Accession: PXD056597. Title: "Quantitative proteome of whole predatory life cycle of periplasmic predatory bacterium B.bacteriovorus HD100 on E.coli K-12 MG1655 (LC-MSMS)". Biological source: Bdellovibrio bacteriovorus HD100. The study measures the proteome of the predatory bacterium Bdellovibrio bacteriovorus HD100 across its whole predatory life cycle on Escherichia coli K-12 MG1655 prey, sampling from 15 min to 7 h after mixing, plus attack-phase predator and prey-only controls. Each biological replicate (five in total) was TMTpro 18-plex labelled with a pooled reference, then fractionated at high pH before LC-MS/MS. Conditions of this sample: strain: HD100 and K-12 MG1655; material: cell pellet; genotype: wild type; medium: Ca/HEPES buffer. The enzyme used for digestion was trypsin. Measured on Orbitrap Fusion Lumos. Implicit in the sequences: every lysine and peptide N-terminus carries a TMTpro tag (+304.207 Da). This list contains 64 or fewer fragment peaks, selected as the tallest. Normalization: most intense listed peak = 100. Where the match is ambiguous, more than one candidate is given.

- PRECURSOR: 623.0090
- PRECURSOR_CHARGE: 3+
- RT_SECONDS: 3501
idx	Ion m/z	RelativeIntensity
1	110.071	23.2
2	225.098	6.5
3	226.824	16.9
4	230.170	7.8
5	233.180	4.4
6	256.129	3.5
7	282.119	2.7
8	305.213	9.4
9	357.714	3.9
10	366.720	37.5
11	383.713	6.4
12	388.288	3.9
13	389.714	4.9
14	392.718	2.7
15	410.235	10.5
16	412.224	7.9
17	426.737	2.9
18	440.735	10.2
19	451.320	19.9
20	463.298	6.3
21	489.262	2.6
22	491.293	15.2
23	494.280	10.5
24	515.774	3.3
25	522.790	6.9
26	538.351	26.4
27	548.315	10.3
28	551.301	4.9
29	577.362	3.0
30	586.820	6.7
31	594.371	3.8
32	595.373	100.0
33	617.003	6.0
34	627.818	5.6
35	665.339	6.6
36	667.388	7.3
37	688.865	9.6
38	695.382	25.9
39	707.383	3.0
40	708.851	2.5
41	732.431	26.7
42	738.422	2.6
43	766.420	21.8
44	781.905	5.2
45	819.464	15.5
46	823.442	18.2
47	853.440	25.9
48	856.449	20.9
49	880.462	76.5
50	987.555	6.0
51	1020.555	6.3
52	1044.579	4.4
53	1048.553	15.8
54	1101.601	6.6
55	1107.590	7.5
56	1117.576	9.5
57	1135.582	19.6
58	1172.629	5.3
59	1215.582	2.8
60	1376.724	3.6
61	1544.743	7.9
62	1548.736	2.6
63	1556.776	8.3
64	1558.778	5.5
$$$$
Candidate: WGFAGGPASHGSK
Posterior probability: 0.99
PTMs: only the fixed ones
Calculated mass: 1866.0034 Da
Precursor error: +1.0 ppm
Bond coverage: 11 of 12
Annotation: immonium H at 110.071 | int. SH at 225.098 | int. PAS at 256.129 | int. SHG at 282.119 | whole tag at 305.213 | y4-H2O²⁺ at 357.714 | y4²⁺ at 366.720 | y5²⁺ at 410.235 | y1 at 451.320 | a1 at 463.298 | b1 at 491.293 | y7²⁺ at 494.280 | y8²⁺ at 522.790 | y2 at 538.351 | b2 at 548.315 | y9²⁺ at 551.301 | y3-H2O at 577.362 | y10²⁺ at 586.820 | y3 at 595.373 | parent-H2O³⁺ at 617.003 | b10-H2O²⁺ at 627.818 | b11²⁺ at 665.339 | a3 at 667.388 | y12²⁺ at 688.865 | b3 at 695.382 | b12²⁺ at 708.851 | y4 at 732.431 | a4 at 738.422 | b4 at 766.420 | y5 at 819.464 | b5 at 823.442 | b6 at 880.462 | y7 at 987.555 | a8 at 1020.555 | y8 at 1044.579 | b8 at 1048.553 | y9 at 1101.601 | a9 at 1107.590 | b9-H2O at 1117.576 | b9 at 1135.582 | y10 at 1172.629 | y12 at 1376.724